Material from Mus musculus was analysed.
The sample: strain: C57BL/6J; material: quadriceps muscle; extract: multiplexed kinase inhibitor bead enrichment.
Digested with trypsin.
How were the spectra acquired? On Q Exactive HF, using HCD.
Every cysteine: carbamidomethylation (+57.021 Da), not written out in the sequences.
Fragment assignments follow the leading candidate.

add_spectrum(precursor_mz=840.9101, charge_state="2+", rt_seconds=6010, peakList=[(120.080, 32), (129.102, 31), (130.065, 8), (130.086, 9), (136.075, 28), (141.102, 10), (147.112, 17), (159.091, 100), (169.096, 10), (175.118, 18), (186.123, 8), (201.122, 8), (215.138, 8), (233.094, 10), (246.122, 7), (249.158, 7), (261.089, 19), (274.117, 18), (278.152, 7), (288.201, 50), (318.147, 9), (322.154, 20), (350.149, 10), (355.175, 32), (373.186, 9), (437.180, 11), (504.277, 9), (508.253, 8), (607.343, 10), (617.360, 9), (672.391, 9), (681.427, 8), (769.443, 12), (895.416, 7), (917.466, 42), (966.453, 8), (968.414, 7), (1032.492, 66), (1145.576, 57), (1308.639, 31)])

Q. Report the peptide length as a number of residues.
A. It contains 14 residues.

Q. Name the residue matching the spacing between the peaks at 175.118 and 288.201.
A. Difference 113.083, in line with leucine or isoleucine (L/I) (residue mass 113.084).

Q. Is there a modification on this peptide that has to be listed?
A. No, none.

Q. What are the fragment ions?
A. [(136.075, "imm. Y"), (159.091, "imm. W"), (169.096, "b2-H2O"), (175.118, "y1"), (215.138, "int. IT"), (246.122, "int. SW-CO"), (274.117, "int. SW"), (288.201, "y2"), (322.154, "int. WY-CO"), (350.149, "int. WY"), (355.175, "b3-H2O"), (373.186, "b3"), (437.180, "int. SWY"), (504.277, "y4"), (617.360, "y5"), (917.466, "y8"), (1032.492, "y9"), (1145.576, "y10"), (1308.639, "y11")]

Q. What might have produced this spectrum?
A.
1. VSWYLDGNEITDLR (0.99)

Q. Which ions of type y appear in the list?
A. y1, y2, y4, y5, y8, y9, y10 and y11.

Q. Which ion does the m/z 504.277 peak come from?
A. The peak at m/z 504.277 is assigned to y4, which represents the last 4 residues (TDLR), charge 1+.

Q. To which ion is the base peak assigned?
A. At m/z 159.091: imm. W, corresponding to the immonium ion of tryptophan.

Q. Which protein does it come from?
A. Titin (Ttn, A2ASS6), residues 5781 to 5794.